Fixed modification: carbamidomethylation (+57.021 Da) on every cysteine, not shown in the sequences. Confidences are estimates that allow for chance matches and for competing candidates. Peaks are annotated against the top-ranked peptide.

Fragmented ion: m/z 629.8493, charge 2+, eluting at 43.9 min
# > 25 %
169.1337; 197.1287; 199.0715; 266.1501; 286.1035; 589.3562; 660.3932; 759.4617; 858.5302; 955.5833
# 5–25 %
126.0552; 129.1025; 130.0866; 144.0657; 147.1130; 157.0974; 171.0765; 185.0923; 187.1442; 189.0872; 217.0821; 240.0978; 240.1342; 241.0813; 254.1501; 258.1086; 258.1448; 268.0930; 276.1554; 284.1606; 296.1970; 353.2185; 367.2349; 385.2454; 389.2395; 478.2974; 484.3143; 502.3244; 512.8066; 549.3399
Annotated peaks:
y1: 147.1130
y2: 276.1554
y3: 389.2395
y4: 502.3244
y5: 589.3562
y6: 660.3932
y7: 759.4617
y8: 858.5302
y9: 955.5833
y9²⁺: 478.2974
b2: 217.0821
y1-H2O: 129.1025
y1-NH3: 130.0866
y2-H2O: 258.1448
y4-H2O: 484.3143
y10-H2O²⁺: 512.8066
b2-H2O: 199.0715
b3-H2O: 286.1035
a2: 189.0872
int. SP-CO: 157.0974
int. PV-CO: 169.1337
int. SP: 185.0923
int. PV: 197.1287
int. SPV-H2O: 266.1501
int. SPV: 284.1606
int. PVV: 296.1970
int. PVVA: 367.2349
int. ASLL: 385.2454
Sequence: DTSPVVASLLQ(deam)K (prob. 99%)
Elemental formula: C55H95N13O20
Monoisotopic mass: 1257.6816 Da
Precursor error: +1.9 ppm
Organism: Homo sapiens
Precursor neutral mass: 1257.684 Da
Residues whose order the peaks leave open: D1-T2

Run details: The sample material stems from Homo sapiens. The protein sample was treated with trypsin for digestion. Fragmentation used: HCD.